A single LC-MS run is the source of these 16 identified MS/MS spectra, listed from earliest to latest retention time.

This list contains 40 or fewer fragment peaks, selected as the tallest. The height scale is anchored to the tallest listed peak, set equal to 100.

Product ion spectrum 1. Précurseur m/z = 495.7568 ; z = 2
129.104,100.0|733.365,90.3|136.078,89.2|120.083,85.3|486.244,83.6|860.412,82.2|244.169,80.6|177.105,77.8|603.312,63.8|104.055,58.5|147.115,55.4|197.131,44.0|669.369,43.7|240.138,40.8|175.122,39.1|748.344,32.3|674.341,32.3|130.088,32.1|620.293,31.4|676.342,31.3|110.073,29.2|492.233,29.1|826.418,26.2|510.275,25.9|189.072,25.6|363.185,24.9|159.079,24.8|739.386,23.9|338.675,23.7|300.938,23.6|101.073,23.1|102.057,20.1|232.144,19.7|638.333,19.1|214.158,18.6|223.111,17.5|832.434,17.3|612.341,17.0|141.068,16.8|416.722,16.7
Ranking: {"GTVGPEM(ox)GVK": 0.90}
Fragment ions:
147.115 y1
676.342 y6
338.675 y6^2
733.365 y7
832.434 y8
416.722 y8^2
159.079 b2
129.104 y1-H2O
130.088 y1-NH3
612.341 y6-CH4SO
669.369 y7-CH4SO
141.068 b2-H2O
240.138 b3-H2O
102.057 imm. E
104.055 imm. M

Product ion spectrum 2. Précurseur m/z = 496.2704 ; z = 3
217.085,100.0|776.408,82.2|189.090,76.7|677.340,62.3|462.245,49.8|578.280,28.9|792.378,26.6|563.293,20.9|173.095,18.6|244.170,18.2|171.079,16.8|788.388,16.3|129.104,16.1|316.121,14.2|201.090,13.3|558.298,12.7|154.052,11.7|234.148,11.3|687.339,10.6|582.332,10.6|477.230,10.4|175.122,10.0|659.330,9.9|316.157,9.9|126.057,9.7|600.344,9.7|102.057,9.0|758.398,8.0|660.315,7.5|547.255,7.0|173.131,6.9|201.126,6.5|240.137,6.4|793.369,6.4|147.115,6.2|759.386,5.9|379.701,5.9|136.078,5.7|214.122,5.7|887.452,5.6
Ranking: {"EKTAAVVTEDAQPK": 0.90}
Fragment ions:
147.115 y1
244.170 y2
558.298 y5
687.339 y6
788.388 y7
887.452 y8
600.344 b6
129.104 y1-H2O
240.137 b2-H2O
582.332 b6-H2O
102.057 a1
Likely interfering peptide: AEDVTGNMR, 2+, precursor 496.73. Ions: y1 175.122, b2 201.090, b3 316.121, y4 477.230, y5 578.280, y7 792.378

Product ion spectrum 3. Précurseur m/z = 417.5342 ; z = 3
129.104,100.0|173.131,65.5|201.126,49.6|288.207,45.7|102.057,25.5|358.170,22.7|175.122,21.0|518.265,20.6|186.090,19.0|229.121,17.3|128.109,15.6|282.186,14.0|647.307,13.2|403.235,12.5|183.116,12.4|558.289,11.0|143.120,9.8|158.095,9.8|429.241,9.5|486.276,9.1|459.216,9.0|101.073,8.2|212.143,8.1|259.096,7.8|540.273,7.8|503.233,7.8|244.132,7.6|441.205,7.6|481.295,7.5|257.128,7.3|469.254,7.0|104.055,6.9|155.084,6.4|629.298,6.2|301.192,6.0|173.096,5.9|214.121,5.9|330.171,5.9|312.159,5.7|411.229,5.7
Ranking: {"NKEMTEDDLR": 0.99}
Fragment ions:
175.122 y1
288.207 y2
403.235 y3
518.265 y4
647.307 y5
503.233 b4
158.095 y1-NH3
629.298 y5-H2O
102.057 imm. E
104.055 imm. M

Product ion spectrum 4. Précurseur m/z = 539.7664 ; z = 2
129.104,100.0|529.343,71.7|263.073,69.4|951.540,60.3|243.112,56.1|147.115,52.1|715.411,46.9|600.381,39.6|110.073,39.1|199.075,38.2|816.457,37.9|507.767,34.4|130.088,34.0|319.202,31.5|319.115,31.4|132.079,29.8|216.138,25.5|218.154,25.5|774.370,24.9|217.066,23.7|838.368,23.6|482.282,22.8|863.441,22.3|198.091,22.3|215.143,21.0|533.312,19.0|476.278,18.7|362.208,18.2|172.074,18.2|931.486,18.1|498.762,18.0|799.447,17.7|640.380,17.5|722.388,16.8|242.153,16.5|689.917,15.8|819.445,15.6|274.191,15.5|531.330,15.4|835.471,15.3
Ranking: {"M(ox)DTDAPLTAK": 0.99}
Fragment ions:
147.115 y1
218.154 y2
319.202 y3
529.343 y5
600.381 y6
715.411 y7
816.457 y8
931.486 y9
263.073 b2
129.104 y1-H2O
130.088 y1-NH3
199.075 b2-CH4SO
507.767 p-CH4SO^2

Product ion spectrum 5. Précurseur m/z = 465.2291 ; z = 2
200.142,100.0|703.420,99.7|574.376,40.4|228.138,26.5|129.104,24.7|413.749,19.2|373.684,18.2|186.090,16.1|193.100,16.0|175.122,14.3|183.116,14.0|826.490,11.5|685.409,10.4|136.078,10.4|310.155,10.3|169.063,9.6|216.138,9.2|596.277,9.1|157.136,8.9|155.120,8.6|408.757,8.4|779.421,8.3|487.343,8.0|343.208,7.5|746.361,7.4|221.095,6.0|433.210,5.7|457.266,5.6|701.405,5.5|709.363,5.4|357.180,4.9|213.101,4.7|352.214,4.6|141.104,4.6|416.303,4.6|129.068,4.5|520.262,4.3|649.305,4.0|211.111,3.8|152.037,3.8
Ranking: {"GYLYGNDK": 0.90}
Fragment ions:
433.210 y4
596.277 y5
709.363 y6
221.095 b2
193.100 a2
136.078 imm. Y

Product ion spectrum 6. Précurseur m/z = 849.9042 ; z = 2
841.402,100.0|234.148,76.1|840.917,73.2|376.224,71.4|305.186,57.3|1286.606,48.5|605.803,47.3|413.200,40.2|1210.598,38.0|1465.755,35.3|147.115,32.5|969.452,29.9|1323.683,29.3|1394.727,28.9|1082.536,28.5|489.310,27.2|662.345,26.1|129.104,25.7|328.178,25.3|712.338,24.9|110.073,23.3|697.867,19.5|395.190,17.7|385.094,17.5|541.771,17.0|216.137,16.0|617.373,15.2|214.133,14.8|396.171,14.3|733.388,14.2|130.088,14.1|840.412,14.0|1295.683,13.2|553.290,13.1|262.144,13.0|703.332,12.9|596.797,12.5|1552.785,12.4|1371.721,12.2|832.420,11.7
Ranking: {"QFHPDINQEAGAEDK": 0.90}
Fragment ions:
147.115 y1
262.144 y2
1286.606 y12
712.338 y13^2
413.200 b3
129.104 y1-H2O
130.088 y1-NH3
703.332 y13-H2O^2
395.190 b3-H2O
396.171 b3-NH3
110.073 imm. H

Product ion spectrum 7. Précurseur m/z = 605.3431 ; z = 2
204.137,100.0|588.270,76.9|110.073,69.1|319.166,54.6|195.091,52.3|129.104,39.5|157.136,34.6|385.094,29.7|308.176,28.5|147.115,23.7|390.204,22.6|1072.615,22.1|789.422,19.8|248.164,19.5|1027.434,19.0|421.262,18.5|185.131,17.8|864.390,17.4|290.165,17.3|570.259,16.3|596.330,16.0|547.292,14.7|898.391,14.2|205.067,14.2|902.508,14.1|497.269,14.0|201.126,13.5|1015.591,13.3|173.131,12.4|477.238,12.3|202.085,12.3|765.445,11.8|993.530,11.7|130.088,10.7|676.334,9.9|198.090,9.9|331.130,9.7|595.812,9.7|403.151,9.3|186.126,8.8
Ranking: {"HGLILEANNTK": 0.99}
Fragment ions:
147.115 y1
248.164 y2
547.292 y5
676.334 y6
789.422 y7
902.508 y8
1015.591 y9
1072.615 y10
195.091 b2
308.176 b3
421.262 b4
129.104 y1-H2O
130.088 y1-NH3
290.165 b3-H2O
596.330 p-H2O^2
110.073 imm. H

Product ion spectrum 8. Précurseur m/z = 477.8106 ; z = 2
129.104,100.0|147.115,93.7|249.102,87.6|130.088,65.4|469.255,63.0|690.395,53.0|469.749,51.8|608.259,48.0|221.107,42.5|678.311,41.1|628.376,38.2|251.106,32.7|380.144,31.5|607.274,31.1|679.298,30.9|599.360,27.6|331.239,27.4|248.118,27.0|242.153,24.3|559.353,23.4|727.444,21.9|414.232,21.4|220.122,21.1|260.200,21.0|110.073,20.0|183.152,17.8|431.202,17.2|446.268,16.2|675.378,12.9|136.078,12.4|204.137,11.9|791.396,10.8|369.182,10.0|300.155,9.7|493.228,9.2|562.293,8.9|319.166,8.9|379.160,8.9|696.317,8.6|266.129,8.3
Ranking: {"KVVPGDVLK": 0.99}
Fragment ions:
147.115 y1
260.200 y2
628.376 y6
727.444 y7
130.088 y1-NH3
204.137 b4-NH3^2

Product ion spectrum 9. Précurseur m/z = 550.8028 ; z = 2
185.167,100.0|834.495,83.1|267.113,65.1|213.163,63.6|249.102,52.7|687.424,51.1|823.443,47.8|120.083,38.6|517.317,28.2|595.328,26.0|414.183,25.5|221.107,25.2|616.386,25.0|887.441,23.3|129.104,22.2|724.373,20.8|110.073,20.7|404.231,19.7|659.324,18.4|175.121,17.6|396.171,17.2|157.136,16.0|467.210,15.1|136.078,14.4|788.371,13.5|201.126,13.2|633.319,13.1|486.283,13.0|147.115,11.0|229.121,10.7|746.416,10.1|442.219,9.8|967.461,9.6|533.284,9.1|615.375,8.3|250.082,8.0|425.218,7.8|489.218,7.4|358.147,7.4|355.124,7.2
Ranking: {"EHFAVIGTAR": 0.99}
Fragment ions:
175.121 y1
404.231 y4
517.317 y5
616.386 y6
687.424 y7
834.495 y8
486.283 y9^2
267.113 b2
414.183 b3
249.102 b2-H2O
396.171 b3-H2O
467.210 b4-H2O
185.167 internal VI-CO
213.163 internal VI
110.073 imm. H
120.083 imm. F

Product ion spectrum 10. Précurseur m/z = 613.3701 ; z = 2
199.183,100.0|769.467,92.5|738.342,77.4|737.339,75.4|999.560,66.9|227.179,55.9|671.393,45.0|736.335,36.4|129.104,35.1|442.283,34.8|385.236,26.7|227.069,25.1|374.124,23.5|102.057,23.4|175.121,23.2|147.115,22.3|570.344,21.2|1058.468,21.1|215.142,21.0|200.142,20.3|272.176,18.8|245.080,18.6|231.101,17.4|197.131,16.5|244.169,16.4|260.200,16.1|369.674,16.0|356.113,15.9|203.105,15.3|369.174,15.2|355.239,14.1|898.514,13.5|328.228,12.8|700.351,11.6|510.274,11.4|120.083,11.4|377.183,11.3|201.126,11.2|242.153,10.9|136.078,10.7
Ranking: {"ILTEPNNALIK": 0.99}
Fragment ions:
147.115 y1
260.200 y2
769.467 y7
385.236 y7^2
898.514 y8
999.560 y9
227.179 b2
328.228 b3
129.104 y1-H2O
199.183 a2
510.274 internal PNNAL
102.057 imm. E

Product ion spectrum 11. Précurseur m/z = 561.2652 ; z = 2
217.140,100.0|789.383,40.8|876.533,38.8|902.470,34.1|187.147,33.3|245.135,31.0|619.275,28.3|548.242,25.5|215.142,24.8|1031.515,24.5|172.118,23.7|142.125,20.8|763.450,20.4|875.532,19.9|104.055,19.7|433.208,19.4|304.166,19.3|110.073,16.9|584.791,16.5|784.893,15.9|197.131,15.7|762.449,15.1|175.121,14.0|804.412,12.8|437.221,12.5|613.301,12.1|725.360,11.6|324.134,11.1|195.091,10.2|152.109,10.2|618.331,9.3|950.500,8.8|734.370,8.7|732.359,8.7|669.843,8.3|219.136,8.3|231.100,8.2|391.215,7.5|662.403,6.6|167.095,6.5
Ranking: {"DAMWDQVTR": 0.90}
Fragment ions:
175.121 y1
618.331 y5
804.412 y6
104.055 imm. M

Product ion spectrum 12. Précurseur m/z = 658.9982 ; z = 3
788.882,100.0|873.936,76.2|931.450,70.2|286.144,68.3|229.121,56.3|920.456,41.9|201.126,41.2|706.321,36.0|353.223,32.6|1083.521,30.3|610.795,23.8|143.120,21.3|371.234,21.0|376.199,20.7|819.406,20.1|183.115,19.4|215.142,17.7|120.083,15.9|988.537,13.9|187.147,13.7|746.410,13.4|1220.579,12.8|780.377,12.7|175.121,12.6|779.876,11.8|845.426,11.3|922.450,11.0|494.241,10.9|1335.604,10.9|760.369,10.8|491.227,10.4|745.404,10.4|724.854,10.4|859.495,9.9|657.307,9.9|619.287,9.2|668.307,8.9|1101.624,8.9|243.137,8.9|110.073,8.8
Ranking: {"IDGIGALDHYTLSQDNSR": 0.99}
Fragment ions:
175.121 y1
376.199 y3
491.227 y4
619.287 y5
706.321 y6
819.406 y7
920.456 y8
1083.521 y9
1220.579 y10
610.795 y10^2
1335.604 y11
668.307 y11^2
724.854 y12^2
760.369 y13^2
788.882 y14^2
845.426 y15^2
873.936 y16^2
931.450 y17^2
229.121 b2
286.144 b3
779.876 y14-H2O^2
922.450 y17-H2O^2
201.126 a2
187.147 internal TL-CO
215.142 internal TL
110.073 imm. H
780.377 y14-H2O^2 13C

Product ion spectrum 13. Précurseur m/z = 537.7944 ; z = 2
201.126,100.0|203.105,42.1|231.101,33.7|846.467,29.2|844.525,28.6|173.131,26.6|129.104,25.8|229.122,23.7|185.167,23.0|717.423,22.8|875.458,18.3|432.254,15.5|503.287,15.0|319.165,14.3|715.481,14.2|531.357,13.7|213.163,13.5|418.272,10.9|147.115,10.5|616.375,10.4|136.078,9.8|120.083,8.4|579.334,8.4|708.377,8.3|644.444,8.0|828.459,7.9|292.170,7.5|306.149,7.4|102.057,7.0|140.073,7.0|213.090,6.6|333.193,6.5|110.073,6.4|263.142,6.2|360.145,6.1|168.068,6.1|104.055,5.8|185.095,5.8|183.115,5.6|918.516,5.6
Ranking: {"DLETLALGDK": 0.99}
Fragment ions:
147.115 y1
319.165 y3
432.254 y4
503.287 y5
616.375 y6
717.423 y7
846.467 y8
229.122 b2
129.104 y1-H2O
828.459 y8-H2O
201.126 a2
102.057 imm. E
Likely interfering peptide: TEEAILSALK, 2+, precursor 537.81. Ions: b2 231.101, b3 360.145, y4 418.272, y5 531.357, y6 644.444, y7 715.481, y8 844.525

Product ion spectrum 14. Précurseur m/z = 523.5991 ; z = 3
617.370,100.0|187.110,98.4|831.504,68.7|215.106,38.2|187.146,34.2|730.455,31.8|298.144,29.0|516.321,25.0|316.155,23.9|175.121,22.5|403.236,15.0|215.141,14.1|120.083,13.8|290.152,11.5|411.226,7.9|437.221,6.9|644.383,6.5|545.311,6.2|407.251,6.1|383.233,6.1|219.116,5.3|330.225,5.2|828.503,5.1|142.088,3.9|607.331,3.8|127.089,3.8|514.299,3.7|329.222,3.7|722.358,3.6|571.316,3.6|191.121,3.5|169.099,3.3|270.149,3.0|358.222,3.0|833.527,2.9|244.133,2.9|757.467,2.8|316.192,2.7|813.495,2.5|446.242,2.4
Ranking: {"KVDEVFEDGLFDR": 0.90}
Fragment ions:
175.121 y1
290.152 y2
437.221 y3
219.116 y3^2
607.331 y5
722.358 y6
571.316 b5
120.083 imm. F
Likely interfering peptide: FAALVVVGDR, 2+, precursor 523.81. Ions: y4 446.242, y5 545.311, y6 644.383, b8 757.467, y8 828.503

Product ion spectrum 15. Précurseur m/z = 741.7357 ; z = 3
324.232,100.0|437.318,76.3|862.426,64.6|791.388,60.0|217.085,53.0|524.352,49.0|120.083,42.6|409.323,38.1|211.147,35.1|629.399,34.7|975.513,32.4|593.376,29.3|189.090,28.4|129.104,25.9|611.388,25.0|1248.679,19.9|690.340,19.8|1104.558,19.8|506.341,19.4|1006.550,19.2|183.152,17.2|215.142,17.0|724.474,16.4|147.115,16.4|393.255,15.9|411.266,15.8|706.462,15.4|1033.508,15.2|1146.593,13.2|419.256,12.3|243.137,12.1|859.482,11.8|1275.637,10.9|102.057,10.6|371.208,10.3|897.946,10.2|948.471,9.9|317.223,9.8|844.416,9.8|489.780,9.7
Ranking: {"LKNFLGADFLELATDEEAVK": 0.90}
Fragment ions:
147.115 y1
317.223 y3
690.340 y6
791.388 y7
862.426 y8
975.513 y9
1104.558 y10
859.482 b8
1006.550 b9
1248.679 b11
129.104 y1-H2O
844.416 y8-H2O
102.057 imm. E
120.083 imm. F

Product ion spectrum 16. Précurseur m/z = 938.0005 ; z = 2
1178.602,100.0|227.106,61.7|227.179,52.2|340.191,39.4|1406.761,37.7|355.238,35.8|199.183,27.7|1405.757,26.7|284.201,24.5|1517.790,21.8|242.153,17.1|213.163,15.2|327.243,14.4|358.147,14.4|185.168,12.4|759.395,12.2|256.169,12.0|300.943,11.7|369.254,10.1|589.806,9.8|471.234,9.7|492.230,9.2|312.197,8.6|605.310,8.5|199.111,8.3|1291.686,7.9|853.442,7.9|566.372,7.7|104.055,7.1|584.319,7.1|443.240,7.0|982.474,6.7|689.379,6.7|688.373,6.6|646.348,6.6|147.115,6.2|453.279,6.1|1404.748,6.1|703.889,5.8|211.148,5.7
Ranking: {"LLMPEIPVETFINAC(cam)K": 0.90}
Fragment ions:
147.115 y1
492.230 y4
605.310 y5
853.442 y7
982.474 y8
1178.602 y10
589.806 y10^2
1291.686 y11
646.348 y11^2
1517.790 y13
759.395 y13^2
227.179 b2
584.319 b5
199.183 a2
199.111 internal PE-CO
211.148 internal IP
227.106 internal PE
340.191 internal PEI
358.147 internal MPE
471.234 internal LMPE
104.055 imm. M
Likely interfering peptide: IVAALPTLEYILEQNGK, 2+, precursor 936.54. Ions: b2 213.163, b3 284.201, b4 355.238, y6 688.373, y12 1404.748

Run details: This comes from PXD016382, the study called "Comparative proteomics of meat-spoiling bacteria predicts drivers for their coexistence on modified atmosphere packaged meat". Experimental condition: material: bacterial cells; medium: meat simulation medium; time: exponential growth phase. Proteolytic enzyme: trypsin. The mass spectrometer used was Q Exactive HF-X, with HCD as the fragmentation method.